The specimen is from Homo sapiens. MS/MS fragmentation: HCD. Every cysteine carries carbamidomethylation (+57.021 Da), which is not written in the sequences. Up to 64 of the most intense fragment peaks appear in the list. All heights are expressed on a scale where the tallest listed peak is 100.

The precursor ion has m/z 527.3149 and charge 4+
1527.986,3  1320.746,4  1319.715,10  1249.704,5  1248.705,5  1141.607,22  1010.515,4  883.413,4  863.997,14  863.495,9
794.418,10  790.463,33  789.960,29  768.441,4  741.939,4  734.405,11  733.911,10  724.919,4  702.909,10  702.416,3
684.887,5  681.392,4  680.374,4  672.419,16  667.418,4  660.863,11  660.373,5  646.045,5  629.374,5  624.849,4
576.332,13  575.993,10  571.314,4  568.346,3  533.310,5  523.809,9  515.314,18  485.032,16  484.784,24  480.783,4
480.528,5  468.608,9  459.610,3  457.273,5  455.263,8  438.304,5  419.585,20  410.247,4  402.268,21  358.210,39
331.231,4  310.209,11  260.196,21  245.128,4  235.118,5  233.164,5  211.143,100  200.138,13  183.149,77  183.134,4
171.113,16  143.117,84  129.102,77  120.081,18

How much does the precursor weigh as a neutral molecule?
2105.230 Da, found by subtracting 1.00728 from the m/z and multiplying the difference by 4.

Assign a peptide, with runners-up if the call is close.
{"GLPLFPLVKPHINFMAAKL": "probable"}

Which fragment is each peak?
| m/z | ion |
|---|---|
| 260.196 | y2 +KL |
| 331.231 | y3 +A |
| 402.268 | y4 +A |
| 533.310 | y5 +M |
| 680.374 | y6 +F |
| 794.418 | y7 +N |
| 1141.607 | y10 +PHI |
| 571.314 | y10^2+ |
| 684.887 | y12^2+ +VK |
| 789.960 | y14^2+ +PL |
| 863.495 | y15^2+ +F |
| 575.993 | y15^3+ |
| 646.045 | y17^3+ +PL |
| 484.784 | y17^4+ |
| 171.113 | b2 +GL |
| 143.117 | a2 |
| 310.209 | int PLV |
| 358.210 | int PLF |
| 438.304 | int PLVK |
| 455.263 | int PLFP |
| 568.346 | int PLFPL |
| 667.418 | int PLFPLV |
| 672.419 | int PLVKPH |
| 120.081 | imm F |
| 485.032 | y17^4+ isotope |
| 576.332 | y15^3+ isotope |
| 790.463 | y14^2+ isotope |
| 863.997 | y15^2+ isotope |